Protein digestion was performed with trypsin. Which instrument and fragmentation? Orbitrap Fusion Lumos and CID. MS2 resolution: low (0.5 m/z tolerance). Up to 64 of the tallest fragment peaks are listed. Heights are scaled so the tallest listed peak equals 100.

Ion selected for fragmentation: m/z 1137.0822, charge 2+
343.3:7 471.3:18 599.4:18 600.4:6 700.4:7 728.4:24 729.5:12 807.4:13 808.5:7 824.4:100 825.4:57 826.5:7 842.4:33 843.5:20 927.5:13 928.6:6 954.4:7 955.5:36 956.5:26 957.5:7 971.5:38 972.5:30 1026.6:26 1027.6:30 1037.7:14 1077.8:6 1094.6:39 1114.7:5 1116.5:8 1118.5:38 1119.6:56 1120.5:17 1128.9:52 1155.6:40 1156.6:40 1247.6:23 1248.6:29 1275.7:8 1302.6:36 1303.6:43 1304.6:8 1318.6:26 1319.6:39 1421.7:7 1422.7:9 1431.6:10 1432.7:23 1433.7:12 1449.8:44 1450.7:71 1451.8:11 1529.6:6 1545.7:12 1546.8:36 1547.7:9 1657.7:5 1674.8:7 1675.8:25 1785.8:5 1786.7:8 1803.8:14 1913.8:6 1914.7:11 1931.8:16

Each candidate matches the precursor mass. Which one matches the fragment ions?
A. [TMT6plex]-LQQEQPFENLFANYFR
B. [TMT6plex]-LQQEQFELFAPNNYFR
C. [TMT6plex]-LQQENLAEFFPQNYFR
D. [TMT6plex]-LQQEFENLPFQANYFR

It's C: [TMT6plex]-LQQENLAEFFPQNYFR.

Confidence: very strong, 99%
Annotation: 824.4 = y6 or b5-H2O, 1128.9 = parent-NH3++, 1449.8 = b10, 1155.6 = b8, 971.5 = y7, 1118.5 = y8, 1302.6 = b9, 1546.8 = b11, 955.5 = b6, 842.4 = b5, 972.5 = y7 13C, 956.5 = b6 13C, 1026.6 = b7, 1318.6 = y10, 728.4 = b4, 1247.6 = y9, 1432.7 = b10-NH3, 843.5 = b5 13C, 599.4 = b3 or y4, 471.3 = b2, 807.4 = y6-NH3, 927.5 = a6, 1433.7 = b10-NH3 13C, 729.5 = b4 13C, 1545.7 = y12, 1431.6 = y11, 1547.7 = b11 13C, 1421.7 = a10, 954.4 = y7-NH3, 343.3 = b1, 700.4 = a4, 1674.8 = y13, 808.5 = y6-NH3 13C, 1529.6 = b11-NH3, 1913.8 = y15-NH3, 1785.8 = y14-NH3